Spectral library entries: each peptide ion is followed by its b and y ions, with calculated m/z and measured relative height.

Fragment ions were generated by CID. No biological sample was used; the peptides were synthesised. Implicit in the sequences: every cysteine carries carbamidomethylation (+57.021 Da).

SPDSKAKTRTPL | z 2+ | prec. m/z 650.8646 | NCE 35
mass=185.092, height=4 [b2]
mass=229.155, height=15 [y2]
mass=300.119, height=13 [b3]
mass=330.202, height=9 [y3]
mass=387.151, height=4 [b4]
mass=393.745, height=3 [y7^2]
mass=457.793, height=14 [y8^2]
mass=486.303, height=27 [y4]
mass=501.309, height=100 [y9^2]
mass=515.246, height=23 [b5]
mass=536.791, height=32 [b10^2]
mass=558.822, height=91 [y10^2]
mass=585.317, height=33 [b11^2]
mass=586.283, height=11 [b6]
mass=587.351, height=35 [y5]
mass=607.349, height=24 [y11^2]
mass=714.378, height=4 [b7]
mass=715.446, height=24 [y6]
mass=786.483, height=85 [y7]
mass=914.578, height=8 [y8]
mass=971.527, height=9 [b9]
mass=1001.610, height=9 [y9]
mass=1072.575, height=16 [b10]
mass=1116.637, height=8 [y10]
mass=1169.627, height=3 [b11]

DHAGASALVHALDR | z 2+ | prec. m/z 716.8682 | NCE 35
mass=253.093, height=22 [b2]
mass=290.146, height=2 [y2]
mass=324.130, height=16 [b3]
mass=381.152, height=6 [b4]
mass=403.230, height=6 [y3]
mass=452.189, height=16 [b5]
mass=474.267, height=16 [y4]
mass=539.221, height=46 [b6]
mass=555.307, height=8 [y11^2]
mass=572.299, height=2 [b12^2]
mass=590.825, height=28 [y12^2]
mass=610.258, height=14 [b7]
mass=611.326, height=40 [y5]
mass=629.812, height=4 [b13^2]
mass=659.355, height=100 [y13^2]
mass=710.394, height=26 [y6]
mass=723.342, height=8 [b8]
mass=822.410, height=26 [b9]
mass=823.478, height=30 [y7]
mass=894.516, height=30 [y8]
mass=959.469, height=12 [b10]
mass=981.548, height=42 [y9]
mass=1030.506, height=8 [b11]
mass=1052.585, height=12 [y10]
mass=1109.606, height=54 [y11]
mass=1143.591, height=6 [b12]
mass=1180.643, height=40 [y12]
mass=1258.617, height=14 [b13]

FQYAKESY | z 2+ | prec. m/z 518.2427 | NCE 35
mass=182.081, height=6 [y1]
mass=269.113, height=2 [y2]
mass=276.134, height=48 [b2]
mass=398.156, height=1 [y3]
mass=427.706, height=3 [b7^2]
mass=439.198, height=9 [b3]
mass=444.709, height=2 [y7^2]
mass=510.235, height=34 [b4]
mass=526.251, height=4 [y4]
mass=597.288, height=17 [y5]
mass=638.330, height=1 [b5]
mass=760.351, height=100 [y6]
mass=767.372, height=3 [b6]
mass=854.404, height=11 [b7]
mass=888.410, height=1 [y7]

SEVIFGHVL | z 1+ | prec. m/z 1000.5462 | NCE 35
mass=368.229, height=4 [y3]
mass=425.251, height=3 [y4]
mass=572.319, height=8 [y5]
mass=685.403, height=4 [y6]
mass=770.383, height=38 [b7]
mass=784.472, height=5 [y7]
mass=869.452, height=100 [b8]

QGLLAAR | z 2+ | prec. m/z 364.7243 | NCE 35
mass=175.119, height=20 [y1]
mass=215.642, height=7 [y4^2]
mass=246.156, height=67 [y2]
mass=272.184, height=13 [y5^2]
mass=299.171, height=13 [b3]
mass=317.193, height=100 [y3]
mass=430.277, height=27 [y4]
mass=543.361, height=7 [y5]

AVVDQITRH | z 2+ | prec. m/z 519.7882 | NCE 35
mass=156.077, height=15 [y1]
mass=171.113, height=14 [b2]
mass=270.181, height=5 [b3]
mass=312.178, height=15 [y2]
mass=327.688, height=7 [y5^2]
mass=385.208, height=28 [b4]
mass=413.226, height=41 [y3]
mass=434.735, height=100 [y7^2]
mass=442.253, height=2 [b8^2]
mass=484.270, height=7 [y8^2]
mass=526.310, height=22 [y4]
mass=626.351, height=6 [b6]
mass=654.368, height=37 [y5]
mass=727.398, height=3 [b7]
mass=769.395, height=48 [y6]
mass=868.464, height=31 [y7]
mass=883.500, height=63 [b8]

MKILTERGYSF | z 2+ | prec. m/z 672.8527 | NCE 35
mass=253.118, height=20 [y2]
mass=260.143, height=20 [b2]
mass=373.227, height=33 [b3]
mass=430.201, height=1 [y7^2]
mass=436.755, height=2 [b7^2]
mass=465.265, height=1 [b8^2]
mass=473.203, height=1 [y4]
mass=486.311, height=19 [b4]
mass=543.285, height=2 [y9^2]
mass=546.797, height=33 [b9^2]
mass=587.359, height=8 [b5]
mass=590.313, height=39 [b10^2]
mass=607.332, height=32 [y10^2]
mass=629.304, height=15 [y5]
mass=716.401, height=4 [b6]
mass=758.347, height=21 [y6]
mass=859.394, height=70 [y7]
mass=872.502, height=12 [b7]
mass=929.524, height=3 [b8]
mass=972.479, height=96 [y8]
mass=1085.563, height=100 [y9]
mass=1092.587, height=34 [b9]
mass=1179.619, height=7 [b10]
mass=1213.658, height=3 [y10]

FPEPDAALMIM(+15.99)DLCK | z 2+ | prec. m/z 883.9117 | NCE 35
mass=307.143, height=11 [y2]
mass=374.171, height=33 [b3]
mass=420.228, height=22 [y3]
mass=535.254, height=22 [y4]
mass=586.251, height=22 [b5]
mass=682.290, height=44 [y5]
mass=697.330, height=56 [y12^2]
mass=728.325, height=33 [b7]
mass=761.851, height=11 [y13^2]
mass=795.374, height=44 [y6]
mass=841.409, height=44 [b8]
mass=926.414, height=56 [y7]
mass=972.450, height=22 [b9]
mass=1039.498, height=44 [y8]
mass=1085.534, height=22 [b10]
mass=1110.536, height=33 [y9]
mass=1181.573, height=56 [y10]
mass=1347.596, height=22 [b12]
mass=1393.652, height=100 [y12]
mass=1522.695, height=56 [y13]
mass=1619.748, height=11 [y14]
mass=1620.711, height=22 [b14]

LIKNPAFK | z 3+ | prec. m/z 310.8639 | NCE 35
mass=147.113, height=8 [y1]
mass=183.113, height=1 [y3^2]
mass=227.175, height=23 [b2]
mass=231.639, height=36 [y4^2]
mass=235.160, height=11 [b4^2]
mass=283.687, height=11 [b5^2]
mass=288.661, height=6 [y5^2]
mass=294.181, height=44 [y2]
mass=319.205, height=15 [b6^2]
mass=352.708, height=100 [y6^2]
mass=355.270, height=3 [b3]
mass=365.218, height=8 [y3]
mass=392.739, height=16 [b7^2]
mass=409.250, height=95 [y7^2]
mass=462.271, height=7 [y4]
mass=469.313, height=13 [b4]
mass=576.314, height=3 [y5]

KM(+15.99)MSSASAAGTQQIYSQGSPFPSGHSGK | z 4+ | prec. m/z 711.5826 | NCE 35
mass=326.643, height=2 [b6^2]
mass=335.169, height=8 [y7^2]
mass=370.159, height=4 [b7^2]
mass=405.678, height=15 [b8^2]
mass=407.178, height=4 [b3]
mass=408.704, height=4 [y8^2]
mass=428.225, height=2 [y4]
mass=441.196, height=27 [b9^2]
mass=457.230, height=25 [y9^2]
mass=469.707, height=6 [b10^2]
mass=485.247, height=4 [y5]
mass=494.210, height=2 [b4]
mass=500.746, height=10 [y10^2]
mass=516.920, height=2 [y15^3]
mass=520.231, height=10 [b11^2]
mass=529.257, height=8 [y11^2]
mass=572.279, height=2 [y6]
mass=581.242, height=4 [b5]
mass=584.260, height=15 [b12^2]
mass=593.286, height=6 [y12^2]
mass=602.292, height=4 [y17^3]
mass=636.802, height=31 [y13^2]
mass=648.290, height=10 [b13^2]
mass=652.279, height=17 [b6]
mass=654.982, height=40 [y19^3]
mass=669.331, height=23 [y7]
mass=678.661, height=27 [y20^3]
mass=704.832, height=4 [b14^2]
mass=718.334, height=8 [y14^2]
mass=731.350, height=6 [y22^3]
mass=739.311, height=10 [b7]
mass=774.876, height=23 [y15^2]
mass=784.040, height=50 [y24^3]
mass=786.363, height=4 [b15^2]
mass=810.348, height=23 [b8]
mass=816.400, height=4 [y8]
mass=829.879, height=2 [b16^2]
mass=838.905, height=46 [y16^2]
mass=851.721, height=4 [b25^3]
mass=856.731, height=4 [y26^3]
mass=881.386, height=19 [b9]
mass=893.909, height=12 [b17^2]
mass=899.739, height=4 [b27^3]
mass=902.934, height=31 [y17^2]
mass=905.743, height=4 [y27^3]
mass=913.453, height=33 [y9]
mass=922.419, height=4 [b18^2]
mass=938.407, height=4 [b10]
mass=953.458, height=38 [y18^2]
mass=965.935, height=8 [b19^2]
mass=981.969, height=100 [y19^2]
mass=1017.487, height=29 [y20^2]
mass=1039.455, height=4 [b11]
mass=1053.006, height=2 [y21^2]
mass=1057.506, height=4 [y11]
mass=1087.996, height=6 [b21^2]

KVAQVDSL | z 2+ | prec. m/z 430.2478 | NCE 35
mass=132.102, height=13 [y1]
mass=219.134, height=41 [y2]
mass=228.171, height=12 [b2]
mass=299.208, height=24 [b3]
mass=334.161, height=47 [y3]
mass=364.701, height=26 [b7^2]
mass=526.335, height=100 [b5]
mass=561.288, height=20 [y5]
mass=632.325, height=17 [y6]
mass=641.362, height=62 [b6]
mass=728.394, height=63 [b7]